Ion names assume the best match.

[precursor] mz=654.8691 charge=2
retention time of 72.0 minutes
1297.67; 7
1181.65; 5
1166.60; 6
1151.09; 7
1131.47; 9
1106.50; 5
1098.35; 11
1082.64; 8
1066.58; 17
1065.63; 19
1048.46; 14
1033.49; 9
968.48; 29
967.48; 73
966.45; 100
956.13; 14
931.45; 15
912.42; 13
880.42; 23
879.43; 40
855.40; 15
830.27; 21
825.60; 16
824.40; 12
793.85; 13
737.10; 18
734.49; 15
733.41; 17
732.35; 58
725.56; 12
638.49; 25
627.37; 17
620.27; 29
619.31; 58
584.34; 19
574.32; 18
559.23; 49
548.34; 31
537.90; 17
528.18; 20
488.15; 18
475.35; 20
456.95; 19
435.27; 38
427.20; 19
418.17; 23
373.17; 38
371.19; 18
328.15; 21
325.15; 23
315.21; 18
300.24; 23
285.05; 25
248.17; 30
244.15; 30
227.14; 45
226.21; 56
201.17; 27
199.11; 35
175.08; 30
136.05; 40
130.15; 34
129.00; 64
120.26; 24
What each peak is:
- 175.08: y1
- 435.27: y3
- 548.34: y4
- 619.31: y5
- 732.35: y6
- 879.43: y7
- 966.45: y8
- 1065.63: y9
- 1166.60: y10
- 244.15: b3
- 418.17: y3-NH3
- 1048.46: y9-NH3
- 226.21: b3-H2O
- 325.15: b4-H2O
- 559.23: b6-H2O
- 315.21: a4
- 1106.50: a11
- 120.26: immonium F
- 136.05: immonium Y
- 620.27: y5+i
- 733.41: y6+i
- 880.42: y7+i
- 967.48: y8+i
Top hit: AATVSFIALPYR, 99%
Modified residues: none | Formula: C62H97N15O16 | Error: -0.1 ppm | Cleavages seen: 9 of 11 | Precursor neutral mass: 1307.724 Da | Order not shown by the fragments: P10-Y11

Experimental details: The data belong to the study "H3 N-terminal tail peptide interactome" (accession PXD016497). Taxon: Xenopus laevis. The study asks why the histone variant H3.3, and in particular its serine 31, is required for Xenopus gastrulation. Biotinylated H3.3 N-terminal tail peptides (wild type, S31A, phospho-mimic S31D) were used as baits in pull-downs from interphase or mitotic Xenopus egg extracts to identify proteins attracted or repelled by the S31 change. Recorded for this sample: material: egg extract; extract: biotinylated H3.3 N-terminal tail peptide pull-down, streptavidin beads. Digested with trypsin. The fragmentation method was HCD, and the measurements were made on Orbitrap Fusion. Expect fragment mass errors of up to 0.5 m/z.